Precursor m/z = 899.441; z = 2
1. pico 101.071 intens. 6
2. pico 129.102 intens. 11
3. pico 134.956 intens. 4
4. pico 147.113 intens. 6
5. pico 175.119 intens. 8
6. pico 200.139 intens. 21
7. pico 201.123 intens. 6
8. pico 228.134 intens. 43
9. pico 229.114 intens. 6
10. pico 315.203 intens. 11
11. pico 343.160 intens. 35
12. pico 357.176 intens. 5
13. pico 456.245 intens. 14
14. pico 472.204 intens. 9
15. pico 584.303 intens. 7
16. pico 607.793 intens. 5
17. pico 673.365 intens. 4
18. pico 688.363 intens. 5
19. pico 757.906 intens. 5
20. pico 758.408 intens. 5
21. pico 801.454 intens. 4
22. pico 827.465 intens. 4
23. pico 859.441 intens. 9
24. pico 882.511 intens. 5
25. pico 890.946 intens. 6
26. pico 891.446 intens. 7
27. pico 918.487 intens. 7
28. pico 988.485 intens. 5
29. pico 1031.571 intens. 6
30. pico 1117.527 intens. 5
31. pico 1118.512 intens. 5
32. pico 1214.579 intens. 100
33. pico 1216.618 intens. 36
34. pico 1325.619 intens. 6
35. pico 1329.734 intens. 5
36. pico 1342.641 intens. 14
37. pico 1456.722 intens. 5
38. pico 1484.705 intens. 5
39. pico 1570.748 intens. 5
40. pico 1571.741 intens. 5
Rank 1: NLDLQPEEWQQEIR [99%]
Elemental formula: C78H120N22O27 | Calculated mass: 1796.8693 Da | Bonds covered: 9 of 13 | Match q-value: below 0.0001 | Order not shown by the fragments: N1-L2, Q10-I13
Fragment ions: immonium Q = 101.071; y1 = 175.119; a2 = 200.139; b2 = 228.134; b3 = 343.160; internal DLQ = 357.176; b4 = 456.245; b5 = 584.303; y9 2+ = 607.793; y5 = 673.365; y6 = 859.441; y7 = 988.485; y8 = 1117.527; y9 = 1214.579; y10-NH3 = 1325.619; y10 = 1342.641; y12 = 1570.748; y12 isotope = 1571.741

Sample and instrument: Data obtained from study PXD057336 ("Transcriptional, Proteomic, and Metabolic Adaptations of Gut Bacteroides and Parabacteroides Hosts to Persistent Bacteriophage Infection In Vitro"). The digestion used trypsin. Tandem mass spectra were obtained on Orbitrap Exploris 480 by means of HCD fragmentation.